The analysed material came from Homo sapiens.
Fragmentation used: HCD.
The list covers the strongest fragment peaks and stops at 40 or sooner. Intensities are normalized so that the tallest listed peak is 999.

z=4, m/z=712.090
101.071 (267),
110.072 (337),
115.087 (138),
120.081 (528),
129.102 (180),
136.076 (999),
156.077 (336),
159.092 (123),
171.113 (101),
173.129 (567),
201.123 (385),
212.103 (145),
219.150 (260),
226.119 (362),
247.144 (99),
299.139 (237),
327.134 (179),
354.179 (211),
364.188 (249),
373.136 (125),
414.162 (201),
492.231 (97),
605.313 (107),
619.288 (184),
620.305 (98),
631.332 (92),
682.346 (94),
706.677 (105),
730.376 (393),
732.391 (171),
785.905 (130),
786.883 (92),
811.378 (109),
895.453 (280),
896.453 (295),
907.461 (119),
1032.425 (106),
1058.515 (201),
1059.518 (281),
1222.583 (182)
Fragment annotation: 156.077 [y1 +H], 492.231 [y4 +HQA], 605.313 [y5 +L], 730.376 [y13++], 247.144 [b2 +VF], 1032.425 [b9], 896.453 [y8-H2O], 219.150 [a2], 354.179 [int(PQQ)], 373.136 [int(QED)], 414.162 [int(DPNS)], 101.071 [immonium Q], 110.072 [immonium H], 120.081 [immonium F]
Rank 1: VFQEDPNSDPQQPTFSLTAHLHQAH picked at isotope +1, probability 75%; alternatively VFQEDPNSDPQQ[Deamidated]PTFSLTAHLHQAH, probability 5%; alternatively VFQEDPNSDPQ[Deamidated]QPTFSLTAHLHQAH, probability 5%
Source protein: Probable cytosolic iron-sulfur protein assembly protein CIAO1 (CIAO1, O76071)
Position in protein: 278-302